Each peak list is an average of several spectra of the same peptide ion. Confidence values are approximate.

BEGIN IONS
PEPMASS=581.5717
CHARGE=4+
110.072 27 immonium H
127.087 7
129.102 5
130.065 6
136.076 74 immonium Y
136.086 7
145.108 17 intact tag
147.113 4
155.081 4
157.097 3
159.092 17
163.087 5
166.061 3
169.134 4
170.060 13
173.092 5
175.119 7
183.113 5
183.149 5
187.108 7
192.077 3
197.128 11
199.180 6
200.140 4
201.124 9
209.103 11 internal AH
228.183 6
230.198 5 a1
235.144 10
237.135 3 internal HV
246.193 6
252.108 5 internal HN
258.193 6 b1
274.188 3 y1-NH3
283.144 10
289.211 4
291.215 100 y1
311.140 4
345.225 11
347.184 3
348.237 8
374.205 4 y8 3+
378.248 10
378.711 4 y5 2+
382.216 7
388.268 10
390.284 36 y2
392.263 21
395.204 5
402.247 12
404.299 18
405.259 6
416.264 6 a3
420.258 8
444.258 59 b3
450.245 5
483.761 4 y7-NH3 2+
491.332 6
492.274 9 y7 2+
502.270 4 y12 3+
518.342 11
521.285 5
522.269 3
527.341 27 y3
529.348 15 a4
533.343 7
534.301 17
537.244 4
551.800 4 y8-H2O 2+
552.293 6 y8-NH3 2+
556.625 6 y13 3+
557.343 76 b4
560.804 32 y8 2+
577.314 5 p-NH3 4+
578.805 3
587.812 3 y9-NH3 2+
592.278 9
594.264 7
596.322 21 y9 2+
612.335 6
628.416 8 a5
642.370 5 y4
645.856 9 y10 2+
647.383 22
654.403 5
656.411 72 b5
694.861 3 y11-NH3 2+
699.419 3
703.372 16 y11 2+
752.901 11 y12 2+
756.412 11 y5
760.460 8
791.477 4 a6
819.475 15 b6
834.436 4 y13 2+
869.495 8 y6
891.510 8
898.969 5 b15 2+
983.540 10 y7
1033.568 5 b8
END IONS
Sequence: (itraq4)-LGEIVYVDVAHNINDHVK(itraq4), secure
Modifications: an iTRAQ 4-plex tag on the N-terminus and an iTRAQ 4-plex tag on K18
Explained intensity: 64%
Bond coverage: 16 of 17

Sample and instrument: Sample from Plasmodium falciparum. Frag. method: HCD.